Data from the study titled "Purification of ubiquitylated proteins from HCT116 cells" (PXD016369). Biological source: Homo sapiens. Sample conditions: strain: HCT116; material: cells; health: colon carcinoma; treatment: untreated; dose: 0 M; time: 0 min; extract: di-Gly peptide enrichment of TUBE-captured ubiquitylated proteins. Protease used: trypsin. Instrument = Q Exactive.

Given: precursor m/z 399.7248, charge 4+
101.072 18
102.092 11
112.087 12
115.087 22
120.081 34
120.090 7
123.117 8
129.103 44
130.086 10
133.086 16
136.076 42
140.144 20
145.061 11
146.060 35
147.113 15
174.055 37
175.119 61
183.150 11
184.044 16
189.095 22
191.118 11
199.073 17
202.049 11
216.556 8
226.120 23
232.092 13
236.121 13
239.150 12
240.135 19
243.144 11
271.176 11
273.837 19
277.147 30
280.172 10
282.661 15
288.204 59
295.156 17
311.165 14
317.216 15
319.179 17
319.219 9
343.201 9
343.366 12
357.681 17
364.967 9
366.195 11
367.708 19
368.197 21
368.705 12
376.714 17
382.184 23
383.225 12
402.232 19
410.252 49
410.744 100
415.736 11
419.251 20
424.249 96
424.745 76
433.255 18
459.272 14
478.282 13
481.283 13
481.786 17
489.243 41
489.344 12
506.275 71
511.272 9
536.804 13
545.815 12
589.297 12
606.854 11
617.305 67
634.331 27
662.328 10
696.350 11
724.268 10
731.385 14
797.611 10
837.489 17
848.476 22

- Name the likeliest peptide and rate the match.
  QKQNRPIPQW[Dioxidation]IR
Conf.: 0.90

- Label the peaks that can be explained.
  a1 (101.072), imm. R-NH3 (112.087), y1 (175.119), internal PQ (226.120), b2-H2O (239.150), b2-NH3 (240.135), y2-NH3 (271.176), y2 (288.204), b5-H2O 2+ (319.179), y5-NH3 2+ (357.681), y5 2+ (366.195), b6-H2O 2+ (367.708), b3-NH3 (368.197), b6 2+ (376.714), b7-H2O 2+ (424.249), b7-NH3 2+ (424.745), b7 2+ (433.255), b8 2+ (481.786), y3-NH3 (489.243), y3 (506.275), b9-H2O 2+ (536.804), b9 2+ (545.815), y4-NH3 (617.305), y4 (634.331), y5 (731.385), b7-NH3 (848.476)

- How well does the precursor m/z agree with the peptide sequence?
  We calculate m/z 399.7246, so the error is +0.6 ppm.

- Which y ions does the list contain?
  y1, y2, y3, y4 and y5.

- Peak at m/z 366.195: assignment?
  m/z 366.195 is identified as y5 2+, representing the last 5 residues (PQWIR), charge 2+.